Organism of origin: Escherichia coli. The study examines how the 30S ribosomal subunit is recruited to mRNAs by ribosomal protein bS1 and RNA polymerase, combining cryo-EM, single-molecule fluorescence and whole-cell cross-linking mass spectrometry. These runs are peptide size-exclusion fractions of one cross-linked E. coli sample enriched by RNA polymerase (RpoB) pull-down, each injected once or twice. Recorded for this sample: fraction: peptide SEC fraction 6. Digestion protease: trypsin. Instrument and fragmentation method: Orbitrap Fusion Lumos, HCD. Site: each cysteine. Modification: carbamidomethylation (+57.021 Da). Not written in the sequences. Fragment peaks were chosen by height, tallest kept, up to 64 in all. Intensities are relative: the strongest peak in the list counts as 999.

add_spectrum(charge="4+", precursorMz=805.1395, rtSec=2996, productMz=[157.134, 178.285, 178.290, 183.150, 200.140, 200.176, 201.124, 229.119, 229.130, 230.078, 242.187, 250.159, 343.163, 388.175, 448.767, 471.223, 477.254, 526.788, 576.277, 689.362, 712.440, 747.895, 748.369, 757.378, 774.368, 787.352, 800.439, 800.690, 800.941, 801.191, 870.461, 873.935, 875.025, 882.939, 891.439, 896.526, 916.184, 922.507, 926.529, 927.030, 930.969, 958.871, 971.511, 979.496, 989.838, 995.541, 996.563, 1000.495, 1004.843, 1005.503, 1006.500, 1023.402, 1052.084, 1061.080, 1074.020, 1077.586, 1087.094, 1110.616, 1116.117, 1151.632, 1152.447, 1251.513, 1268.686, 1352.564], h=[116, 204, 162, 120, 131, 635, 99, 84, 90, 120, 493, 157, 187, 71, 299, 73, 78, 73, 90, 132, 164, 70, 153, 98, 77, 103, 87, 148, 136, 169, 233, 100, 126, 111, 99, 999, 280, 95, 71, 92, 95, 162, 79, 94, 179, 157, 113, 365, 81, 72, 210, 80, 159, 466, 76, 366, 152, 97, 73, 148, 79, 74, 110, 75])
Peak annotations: {"a(2)": 201.12, "b(2)": 229.12, "y(5)": 576.28, "y(6)": 689.36, "y(16)-H2O²⁺": 873.94, "y(16)²⁺": 882.94, "y(17)-NH3²⁺": 930.97, "b(8)": 1005.50, "b(8)+i": 1006.50}
Likeliest peptide: DIKEQEVYM[+15.9949]GEIPLMTDNGTFVINGTER picked at isotope +2
Confidence: toss-up, 40%
Alternative assignments: DIKEQEVYMGEIPLM[+15.9949]TDNGTFVINGTER picked at isotope +2 (long shot, 5%)